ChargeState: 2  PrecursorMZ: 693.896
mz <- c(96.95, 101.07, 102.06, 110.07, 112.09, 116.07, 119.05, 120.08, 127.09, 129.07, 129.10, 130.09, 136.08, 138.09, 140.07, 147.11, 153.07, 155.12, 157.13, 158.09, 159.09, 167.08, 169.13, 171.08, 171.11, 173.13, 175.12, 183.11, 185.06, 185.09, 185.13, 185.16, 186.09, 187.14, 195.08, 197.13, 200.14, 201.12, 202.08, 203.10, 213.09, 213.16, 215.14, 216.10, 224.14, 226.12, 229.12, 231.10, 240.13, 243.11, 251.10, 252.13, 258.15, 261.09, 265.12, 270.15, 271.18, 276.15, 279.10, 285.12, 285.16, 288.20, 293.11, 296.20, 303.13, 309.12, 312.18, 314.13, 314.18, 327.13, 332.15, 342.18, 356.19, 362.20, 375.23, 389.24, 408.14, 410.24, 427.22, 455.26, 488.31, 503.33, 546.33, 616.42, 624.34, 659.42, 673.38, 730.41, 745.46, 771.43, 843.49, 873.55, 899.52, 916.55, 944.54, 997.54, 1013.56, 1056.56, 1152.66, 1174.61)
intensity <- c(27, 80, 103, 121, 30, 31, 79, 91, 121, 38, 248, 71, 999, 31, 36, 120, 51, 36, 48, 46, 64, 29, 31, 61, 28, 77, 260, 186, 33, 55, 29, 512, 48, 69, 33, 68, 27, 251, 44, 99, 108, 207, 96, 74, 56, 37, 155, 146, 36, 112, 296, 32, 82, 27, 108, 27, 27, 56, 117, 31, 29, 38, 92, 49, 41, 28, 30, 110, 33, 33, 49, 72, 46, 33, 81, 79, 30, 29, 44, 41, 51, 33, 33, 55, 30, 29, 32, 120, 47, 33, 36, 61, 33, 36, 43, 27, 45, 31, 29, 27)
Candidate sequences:
* VITETLGGQVLEK | 99%
Mods: none | Formula: C61H107N15O21 | Theoretical neutral mass: 1385.7766 Da | Matched intensity: 25% | Backbone bonds with an ion: 10 of 12 | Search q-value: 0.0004
Ion assignments: 147.11 is y1 +K, 276.15 is y2 +E, 389.24 is y3 +L, 488.31 is y4 +V, 673.38 is y6 +GQ, 730.41 is y7 +G, 843.49 is y8 +L, 944.54 is y9 +T, 1174.61 is y11 +TE, 213.16 is b2 +VI, 771.43 is b8, 129.10 is y1-H2O, 130.09 is y1-NH3, 258.15 is y2-H2O, 1056.56 is y10-NH3, 296.20 is b3-H2O, 185.16 is a2, 101.07 is imm Q, 102.06 is imm E

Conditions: The enzyme used for digestion was trypsin. Fragmentation by HCD.